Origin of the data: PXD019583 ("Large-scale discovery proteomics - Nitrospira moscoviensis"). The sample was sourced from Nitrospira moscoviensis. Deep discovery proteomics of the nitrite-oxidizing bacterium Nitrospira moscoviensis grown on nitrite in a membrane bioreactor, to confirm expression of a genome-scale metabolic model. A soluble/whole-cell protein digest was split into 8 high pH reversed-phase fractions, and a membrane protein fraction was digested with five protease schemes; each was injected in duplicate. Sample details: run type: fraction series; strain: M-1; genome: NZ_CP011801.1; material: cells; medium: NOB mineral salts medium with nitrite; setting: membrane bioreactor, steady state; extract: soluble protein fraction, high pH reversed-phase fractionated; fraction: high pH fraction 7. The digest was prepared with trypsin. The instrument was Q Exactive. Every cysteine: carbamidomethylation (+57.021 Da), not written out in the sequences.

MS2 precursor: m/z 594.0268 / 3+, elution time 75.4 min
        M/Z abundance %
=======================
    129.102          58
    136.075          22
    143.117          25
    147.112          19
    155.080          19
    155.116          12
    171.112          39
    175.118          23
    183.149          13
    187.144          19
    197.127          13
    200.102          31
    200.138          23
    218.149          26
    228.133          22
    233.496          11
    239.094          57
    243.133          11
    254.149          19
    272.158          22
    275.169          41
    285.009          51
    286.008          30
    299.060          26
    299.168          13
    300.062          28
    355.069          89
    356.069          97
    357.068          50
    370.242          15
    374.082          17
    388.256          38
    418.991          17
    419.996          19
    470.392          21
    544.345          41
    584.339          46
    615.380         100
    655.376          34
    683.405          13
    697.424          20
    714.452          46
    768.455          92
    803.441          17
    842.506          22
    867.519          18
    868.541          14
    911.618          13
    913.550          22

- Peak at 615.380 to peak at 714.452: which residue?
  Taking the difference yields 99.072, in agreement with valine (V), residue mass 99.068.

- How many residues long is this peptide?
  Residue count: 19.

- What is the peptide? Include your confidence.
  * IAKGDVLAVAQVAGVLGAK, 99%

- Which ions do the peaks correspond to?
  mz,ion
615.380,y7
768.455,b8
129.102,y1-H2O
714.452,y8
584.339,b6
275.169,y3
544.345,y6
388.256,y4
218.149,y2
200.138,y2-H2O
228.133,internal VAG
842.506,y9
913.550,y10
697.424,b7
147.112,y1
867.519,b9
370.242,b4
299.168,internal VAQ

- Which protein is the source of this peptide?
  Cyclic pyranopterin monophosphate synthase (moaC, A0A0K2GAF4), residues 49 to 67.

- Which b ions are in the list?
  b4, b6, b7, b8 and b9.

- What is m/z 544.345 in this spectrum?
  It is y6 at m/z 544.345: the last 6 residues (GVLGAK), charge 1+.